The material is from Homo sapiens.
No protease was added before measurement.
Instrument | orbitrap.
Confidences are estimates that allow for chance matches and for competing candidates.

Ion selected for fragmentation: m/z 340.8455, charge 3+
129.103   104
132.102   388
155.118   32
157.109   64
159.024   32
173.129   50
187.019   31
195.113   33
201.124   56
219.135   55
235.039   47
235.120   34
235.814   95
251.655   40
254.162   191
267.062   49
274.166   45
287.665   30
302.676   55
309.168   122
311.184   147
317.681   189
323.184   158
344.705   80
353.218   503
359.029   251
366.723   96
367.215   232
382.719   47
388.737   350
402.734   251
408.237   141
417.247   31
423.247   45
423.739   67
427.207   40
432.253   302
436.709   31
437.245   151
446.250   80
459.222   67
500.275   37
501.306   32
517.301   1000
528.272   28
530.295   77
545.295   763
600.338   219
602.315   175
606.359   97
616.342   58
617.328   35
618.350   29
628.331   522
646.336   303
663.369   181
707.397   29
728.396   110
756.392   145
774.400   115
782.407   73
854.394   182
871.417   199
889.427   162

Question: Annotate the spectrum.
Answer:
y1+ +L 132.102
b2+ +RP 254.162
b3+ +G 311.184
b4+ +P 408.237
b5+ +H 545.295
b7+ +TQ 774.400
b8+ +D 889.427
b5-NH3+ 528.272
b6-H2O+ 628.331
b7-H2O+ 756.392
b8-H2O+ 871.417
b8-NH3++ 436.709
a5+ 517.301

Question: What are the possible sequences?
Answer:
1. RPGPHTQDL 99%